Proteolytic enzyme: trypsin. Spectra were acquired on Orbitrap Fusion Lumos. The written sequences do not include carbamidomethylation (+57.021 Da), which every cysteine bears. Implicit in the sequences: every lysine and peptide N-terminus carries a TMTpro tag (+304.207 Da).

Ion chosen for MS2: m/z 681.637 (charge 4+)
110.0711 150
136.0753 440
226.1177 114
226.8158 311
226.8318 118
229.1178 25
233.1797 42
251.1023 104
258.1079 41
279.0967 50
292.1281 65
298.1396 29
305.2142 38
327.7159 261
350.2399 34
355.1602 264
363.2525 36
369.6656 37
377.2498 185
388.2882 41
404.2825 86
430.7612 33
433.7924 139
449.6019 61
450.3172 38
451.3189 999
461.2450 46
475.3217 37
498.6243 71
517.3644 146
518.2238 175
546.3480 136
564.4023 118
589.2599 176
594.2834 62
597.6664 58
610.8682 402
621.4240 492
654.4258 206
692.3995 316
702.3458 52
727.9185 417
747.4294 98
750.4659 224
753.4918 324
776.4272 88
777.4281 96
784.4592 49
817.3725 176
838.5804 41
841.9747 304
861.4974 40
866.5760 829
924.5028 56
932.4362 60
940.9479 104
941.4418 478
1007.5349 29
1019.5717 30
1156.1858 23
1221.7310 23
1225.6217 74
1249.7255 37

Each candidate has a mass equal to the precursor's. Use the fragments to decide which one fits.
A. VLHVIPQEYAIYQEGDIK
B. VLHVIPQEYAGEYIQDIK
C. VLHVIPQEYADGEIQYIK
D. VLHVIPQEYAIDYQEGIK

D
Per candidate, the matched b and y ions number 15 for A, 14 for B, 14 for C and 18 for D.

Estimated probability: 99%
Marked peaks:
* 451.3189 = y1+
* 564.4023 = y2+
* 621.4240 = y3+
* 750.4659 = y4+
* 404.2825 = b1+
* 517.3644 = b2+
* 654.4258 = b3+
* 327.7159 = b3++
* 753.4918 = b4+
* 377.2498 = b4++
* 866.5760 = b5+
* 433.7924 = b5++
* 546.3480 = b7++
* 610.8682 = b8++
* 692.3995 = b9++
* 727.9185 = b10++
* 784.4592 = b11++
* 841.9747 = b12++
* 861.4974 = y5-NH3+
* 430.7612 = y5-H2O++
* 838.5804 = a5+
* 226.1177 = int. PQ
* 229.1178 = int. ID
* 251.1023 = int. DY-CO
* 258.1079 = int. QE
* 279.0967 = int. DY
* 292.1281 = int. YQ
* 355.1602 = int. PQE
* 518.2238 = int. PQEY
* 589.2599 = int. PQEYA
* 702.3458 = int. PQEYAI
* 110.0711 = imm. H
* 136.0753 = imm. Y
* 305.2142 = tag ion